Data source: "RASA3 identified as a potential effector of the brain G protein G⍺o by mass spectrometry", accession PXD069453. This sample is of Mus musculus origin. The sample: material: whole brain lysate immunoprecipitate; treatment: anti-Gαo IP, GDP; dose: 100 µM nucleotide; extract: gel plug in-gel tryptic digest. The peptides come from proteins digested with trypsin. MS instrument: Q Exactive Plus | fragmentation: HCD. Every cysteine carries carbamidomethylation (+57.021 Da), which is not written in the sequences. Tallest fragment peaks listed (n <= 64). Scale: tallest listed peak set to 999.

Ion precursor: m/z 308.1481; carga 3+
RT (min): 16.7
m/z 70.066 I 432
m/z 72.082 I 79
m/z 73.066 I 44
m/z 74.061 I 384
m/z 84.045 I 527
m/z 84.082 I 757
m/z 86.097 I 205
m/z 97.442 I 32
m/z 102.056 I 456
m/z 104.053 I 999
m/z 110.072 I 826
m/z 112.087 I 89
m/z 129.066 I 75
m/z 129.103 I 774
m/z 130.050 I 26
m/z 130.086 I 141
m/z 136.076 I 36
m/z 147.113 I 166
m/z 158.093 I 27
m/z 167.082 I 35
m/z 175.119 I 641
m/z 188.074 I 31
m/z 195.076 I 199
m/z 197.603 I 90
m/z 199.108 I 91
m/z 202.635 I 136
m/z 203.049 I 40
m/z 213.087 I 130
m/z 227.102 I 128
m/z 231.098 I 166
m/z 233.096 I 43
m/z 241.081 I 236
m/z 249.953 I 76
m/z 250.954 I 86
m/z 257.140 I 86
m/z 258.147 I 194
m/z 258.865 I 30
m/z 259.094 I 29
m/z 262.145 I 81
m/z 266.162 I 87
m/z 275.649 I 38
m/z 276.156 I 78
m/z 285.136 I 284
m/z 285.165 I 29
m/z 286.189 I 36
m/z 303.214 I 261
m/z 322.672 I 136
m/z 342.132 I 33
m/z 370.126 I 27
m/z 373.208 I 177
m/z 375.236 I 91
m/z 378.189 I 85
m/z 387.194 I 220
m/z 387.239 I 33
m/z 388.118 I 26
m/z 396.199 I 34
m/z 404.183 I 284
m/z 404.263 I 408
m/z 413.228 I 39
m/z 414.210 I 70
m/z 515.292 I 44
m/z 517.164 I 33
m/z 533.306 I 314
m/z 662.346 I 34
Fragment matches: y1 +R (175.119), y2 +K (303.214), y3 +T (404.263), y3^2+ (202.635), y4 +E (533.306), y5 +E (662.346), y6^2+ +E (396.199), y1-NH3 (158.093), y2-NH3 (286.189), y3-NH3 (387.239), y4-H2O (515.292), y5-H2O^2+ (322.672), y6-H2O^2+ (387.194), a2 (233.096), Imm-T (74.061), Imm-E-H2O (84.045), Imm-K-NH3 (84.082), Imm-E (102.056), Imm-M (104.053), Imm-R-NH3 (112.087)
Assignment: MEEETKR
Probability correct: 0.99
Other contenders: nothing close
Molecular formula: C36H63N11O15S
Precursor mass error: -0.1 ppm
Backbone bonds with an ion: 6 of 6
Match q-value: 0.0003
From protein: Phosphatidylinositol transfer protein alpha isoform (Pitpna, P53810)
Protein positions: 247-253
Order taken from the database: none